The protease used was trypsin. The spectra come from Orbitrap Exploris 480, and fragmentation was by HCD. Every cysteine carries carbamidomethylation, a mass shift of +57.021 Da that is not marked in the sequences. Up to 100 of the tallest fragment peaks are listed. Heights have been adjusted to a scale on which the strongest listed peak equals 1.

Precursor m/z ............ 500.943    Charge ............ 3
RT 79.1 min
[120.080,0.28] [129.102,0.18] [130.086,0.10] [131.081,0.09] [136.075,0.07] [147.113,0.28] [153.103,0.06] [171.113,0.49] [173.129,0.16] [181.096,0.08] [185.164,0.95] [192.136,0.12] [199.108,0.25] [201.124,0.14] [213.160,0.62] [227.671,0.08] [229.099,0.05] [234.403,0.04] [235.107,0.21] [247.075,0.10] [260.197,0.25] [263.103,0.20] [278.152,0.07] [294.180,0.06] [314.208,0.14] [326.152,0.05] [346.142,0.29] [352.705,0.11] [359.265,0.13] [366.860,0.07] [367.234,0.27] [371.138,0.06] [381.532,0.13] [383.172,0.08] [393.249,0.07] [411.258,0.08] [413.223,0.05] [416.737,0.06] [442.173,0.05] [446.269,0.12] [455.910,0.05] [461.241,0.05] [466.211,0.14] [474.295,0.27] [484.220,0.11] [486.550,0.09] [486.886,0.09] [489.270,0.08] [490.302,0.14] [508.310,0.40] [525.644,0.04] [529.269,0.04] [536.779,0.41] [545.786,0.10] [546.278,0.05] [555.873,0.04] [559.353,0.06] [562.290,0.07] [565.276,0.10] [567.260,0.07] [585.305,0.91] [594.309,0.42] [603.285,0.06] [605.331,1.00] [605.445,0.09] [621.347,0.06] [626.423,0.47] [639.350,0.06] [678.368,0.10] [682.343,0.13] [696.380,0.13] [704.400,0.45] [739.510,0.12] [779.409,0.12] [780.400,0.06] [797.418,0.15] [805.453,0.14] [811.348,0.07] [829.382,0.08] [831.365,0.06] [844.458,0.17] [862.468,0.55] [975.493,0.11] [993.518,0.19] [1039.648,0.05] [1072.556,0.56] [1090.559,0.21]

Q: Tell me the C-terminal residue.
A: That is lysine (K).

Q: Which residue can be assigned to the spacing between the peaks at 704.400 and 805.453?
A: The distance between the peaks is 101.053, which fits the residue mass of threonine (T), 101.048.

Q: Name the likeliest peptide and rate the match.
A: VLTPPMGTVMDVLK
Assignment confidence: 99%

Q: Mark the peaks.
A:
147.113	y1 +K
260.197	y2 +L
359.265	y3 +V
474.295	y4 +D
605.331	y5 +M
704.400	y6 +V
352.705	y6^2+
805.453	y7 +T
862.468	y8 +G
993.518	y9 +M
1090.559	y10 +P
545.786	y10^2+
594.309	y11^2+ +P
213.160	b2 +VL
314.208	b3 +T
411.258	b4 +P
508.310	b5 +P
639.350	b6 +M
696.380	b7 +G
797.418	b8 +T
129.102	y1-H2O
130.086	y1-NH3
844.458	y8-H2O
975.493	y9-H2O
1072.556	y10-H2O
536.779	y10-H2O^2+
585.305	y11-H2O^2+
393.249	b4-H2O
490.302	b5-H2O
621.347	b6-H2O
678.368	b7-H2O
779.409	b8-H2O
185.164	a2
171.113	internal TP-CO
173.129	internal TV-CO
181.096	internal TP-H2O
199.108	internal TP
201.124	internal TV
229.099	internal PM
247.075	internal MD
326.152	internal PPM
346.142	internal VMD
383.172	internal PPMG
484.220	internal PPMGT